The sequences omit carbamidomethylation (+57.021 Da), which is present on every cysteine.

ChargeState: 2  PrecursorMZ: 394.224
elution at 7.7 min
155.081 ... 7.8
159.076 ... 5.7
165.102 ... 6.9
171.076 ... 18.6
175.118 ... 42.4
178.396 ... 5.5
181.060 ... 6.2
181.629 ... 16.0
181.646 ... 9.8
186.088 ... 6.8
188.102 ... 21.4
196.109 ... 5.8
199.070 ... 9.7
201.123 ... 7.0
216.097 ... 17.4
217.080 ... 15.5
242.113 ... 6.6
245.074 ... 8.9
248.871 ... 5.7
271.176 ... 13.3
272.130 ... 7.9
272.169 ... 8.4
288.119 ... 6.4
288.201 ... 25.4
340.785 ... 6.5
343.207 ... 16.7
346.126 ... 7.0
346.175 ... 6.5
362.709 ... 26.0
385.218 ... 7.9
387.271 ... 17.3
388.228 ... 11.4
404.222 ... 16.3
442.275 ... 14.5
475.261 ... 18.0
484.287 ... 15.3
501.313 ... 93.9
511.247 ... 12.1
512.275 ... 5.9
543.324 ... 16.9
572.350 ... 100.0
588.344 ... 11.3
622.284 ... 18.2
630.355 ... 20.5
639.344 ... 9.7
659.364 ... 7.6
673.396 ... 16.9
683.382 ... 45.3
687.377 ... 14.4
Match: NTANVIR
How sure: likely, 65%
Alternatives: NTANVLR - unlikely, 30%
What each peak is (top candidate): 175.12: y1 | 186.09: int AN | 188.10: a2 | 199.07: b2-NH3 | 216.10: b2 | 271.18: y2-NH3 | 288.20: y2 | 385.22: parent-H2O²⁺ | 387.27: y3 | 484.29: y4-NH3 | 501.31: y4 | 572.35: y5 | 673.40: y6

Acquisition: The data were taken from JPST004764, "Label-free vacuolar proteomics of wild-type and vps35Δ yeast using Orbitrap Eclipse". Sample organism: Saccharomyces cerevisiae. The sample: strain: BY4741; material: isolated vacuoles; genotype: wild type; time: stationary phase. Digested with trypsin. Precursors were fragmented using HCD; instrument: Orbitrap Eclipse.